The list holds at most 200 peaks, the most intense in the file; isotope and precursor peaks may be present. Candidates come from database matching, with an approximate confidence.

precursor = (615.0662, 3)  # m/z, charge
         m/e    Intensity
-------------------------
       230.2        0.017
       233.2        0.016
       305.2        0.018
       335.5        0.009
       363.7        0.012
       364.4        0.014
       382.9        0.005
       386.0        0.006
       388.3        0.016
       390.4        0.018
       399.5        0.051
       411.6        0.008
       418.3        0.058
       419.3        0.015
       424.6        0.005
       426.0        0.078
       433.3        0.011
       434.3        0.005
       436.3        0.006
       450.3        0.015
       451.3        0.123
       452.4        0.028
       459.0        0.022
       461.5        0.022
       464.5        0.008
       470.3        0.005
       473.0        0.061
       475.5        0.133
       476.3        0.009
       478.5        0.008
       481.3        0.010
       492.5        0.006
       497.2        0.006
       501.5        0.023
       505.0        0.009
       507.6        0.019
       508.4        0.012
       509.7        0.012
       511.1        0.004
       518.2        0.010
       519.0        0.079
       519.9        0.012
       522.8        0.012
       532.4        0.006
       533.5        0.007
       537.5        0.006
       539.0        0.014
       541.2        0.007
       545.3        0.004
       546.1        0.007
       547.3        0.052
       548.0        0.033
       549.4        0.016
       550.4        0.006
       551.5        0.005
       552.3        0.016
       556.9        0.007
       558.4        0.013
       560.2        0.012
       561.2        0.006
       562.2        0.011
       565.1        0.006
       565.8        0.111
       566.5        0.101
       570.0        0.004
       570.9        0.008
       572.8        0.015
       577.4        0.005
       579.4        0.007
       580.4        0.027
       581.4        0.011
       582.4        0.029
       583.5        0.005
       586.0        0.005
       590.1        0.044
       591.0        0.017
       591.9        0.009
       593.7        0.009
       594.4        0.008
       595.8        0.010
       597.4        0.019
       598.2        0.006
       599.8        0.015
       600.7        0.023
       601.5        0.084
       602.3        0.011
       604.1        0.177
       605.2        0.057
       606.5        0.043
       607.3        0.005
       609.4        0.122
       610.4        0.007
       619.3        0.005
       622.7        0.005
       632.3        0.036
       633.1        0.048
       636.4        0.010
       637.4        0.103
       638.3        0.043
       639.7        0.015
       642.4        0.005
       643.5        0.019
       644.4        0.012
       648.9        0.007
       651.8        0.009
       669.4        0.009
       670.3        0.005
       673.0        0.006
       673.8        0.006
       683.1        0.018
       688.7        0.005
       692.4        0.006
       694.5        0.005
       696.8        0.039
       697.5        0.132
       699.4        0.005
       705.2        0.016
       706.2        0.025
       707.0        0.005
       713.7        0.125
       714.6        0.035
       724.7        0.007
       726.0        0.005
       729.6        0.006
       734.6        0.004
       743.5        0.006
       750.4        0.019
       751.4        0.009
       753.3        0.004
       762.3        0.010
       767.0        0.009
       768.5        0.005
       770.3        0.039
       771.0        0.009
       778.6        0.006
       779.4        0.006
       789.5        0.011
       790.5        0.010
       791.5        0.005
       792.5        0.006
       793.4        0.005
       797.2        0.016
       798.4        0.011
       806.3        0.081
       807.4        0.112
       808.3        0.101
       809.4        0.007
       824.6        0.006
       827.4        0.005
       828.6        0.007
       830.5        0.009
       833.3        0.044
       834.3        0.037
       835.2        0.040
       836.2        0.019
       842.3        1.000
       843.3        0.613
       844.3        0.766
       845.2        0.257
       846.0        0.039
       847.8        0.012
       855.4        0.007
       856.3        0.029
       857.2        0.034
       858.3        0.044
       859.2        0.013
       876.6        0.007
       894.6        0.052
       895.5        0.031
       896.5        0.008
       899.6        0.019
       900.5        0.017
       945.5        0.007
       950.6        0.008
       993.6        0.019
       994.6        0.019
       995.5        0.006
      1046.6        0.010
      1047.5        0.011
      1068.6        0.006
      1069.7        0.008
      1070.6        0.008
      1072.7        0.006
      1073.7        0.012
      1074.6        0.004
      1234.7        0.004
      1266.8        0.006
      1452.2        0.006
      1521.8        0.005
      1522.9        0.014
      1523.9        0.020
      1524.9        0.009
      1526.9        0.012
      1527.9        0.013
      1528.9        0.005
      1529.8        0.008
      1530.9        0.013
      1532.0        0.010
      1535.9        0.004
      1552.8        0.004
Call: [TMTpro]-IK[TMTpro]VSGLGEK[TMTpro] (0.99)
Elemental formula: C65[13C]21H150N14[15N]6O22
Calculated mass: 1842.1760 Da
Error: +0.4 ppm
Intensity explained: 21%
Backbone bonds with an ion: 8 of 8
Source protein: Filamin-A (FLNA, P21333)
Position in protein: 974-982
Species: Homo sapiens
Precursor neutral mass: 1842.177 Da
Ion assignments:
- b1, 418.3
- b1 isotope, 419.3
- b2²⁺, 426.0
- y1, 451.3
- y1 isotope, 452.4
- b3²⁺, 475.5
- b4²⁺, 519.0
- b5²⁺, 547.3
- y2, 580.4
- y2 isotope, 581.4
- b6²⁺, 604.1
- p-H2O³⁺, 609.4
- b7²⁺, 632.3
- y3, 637.4
- y3 isotope, 638.3
- b8²⁺, 696.8
- y8²⁺, 713.7
- y5, 807.4
- y6, 894.6
- y6 isotope, 895.5

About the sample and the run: Material from Homo sapiens was analysed. Conditions of this sample: strain: neuroblastoma cell line expressing inducible ALK-BirA*; material: cells; extract: streptavidin pull-down of biotinylated proteins. Cleaved with trypsin. Instrument used: Orbitrap Fusion Lumos. Fragmentation used: CID. MS2 resolution: low (0.5 m/z tolerance).